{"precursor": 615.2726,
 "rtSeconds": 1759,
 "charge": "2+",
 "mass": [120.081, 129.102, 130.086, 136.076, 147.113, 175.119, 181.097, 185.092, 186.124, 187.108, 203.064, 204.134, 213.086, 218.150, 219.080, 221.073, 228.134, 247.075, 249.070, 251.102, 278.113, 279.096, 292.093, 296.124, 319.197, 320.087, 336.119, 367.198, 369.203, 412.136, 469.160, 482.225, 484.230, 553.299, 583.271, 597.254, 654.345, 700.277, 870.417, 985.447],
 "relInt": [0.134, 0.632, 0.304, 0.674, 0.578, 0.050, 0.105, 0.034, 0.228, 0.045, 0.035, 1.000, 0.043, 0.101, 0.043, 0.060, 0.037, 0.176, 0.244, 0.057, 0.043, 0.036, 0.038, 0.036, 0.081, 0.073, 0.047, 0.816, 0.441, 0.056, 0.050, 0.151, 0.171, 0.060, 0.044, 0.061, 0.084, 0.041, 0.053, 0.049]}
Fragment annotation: {"147.113": "y1", "218.150": "y2", "319.197": "y3", "553.299": "y5", "654.345": "y6", "870.417": "y8", "985.447": "y9", "129.102": "y1-H2O", "130.086": "y1-NH3", "181.097": "b2-CH4SO", "296.124": "b3-CH4SO", "700.277": "b7-CH4SO", "583.271": "parent-CH4SO^2", "120.081": "imm. F"}
Interpretation: M[+15.9949]PDSETSFTAK
Probability correct: 99%
Alternative assignments: none in contention
Chemical formula: C51H80N12O21S | Theoretical neutral mass: 1228.5282 Da | Cleavages seen: 7 of 10 | Organism: Treponema denticola | Neutral mass: 1228.531 Da | Residues the ladder does not order: M1-P2, S4-E5, S7-F8

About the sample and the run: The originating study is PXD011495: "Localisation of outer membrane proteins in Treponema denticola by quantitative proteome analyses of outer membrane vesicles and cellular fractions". The origin of the sample is Treponema denticola ATCC 35405. Sample details: strain: ATCC 35405. Proteins were digested with trypsin. Acquisition was done on Q Exactive.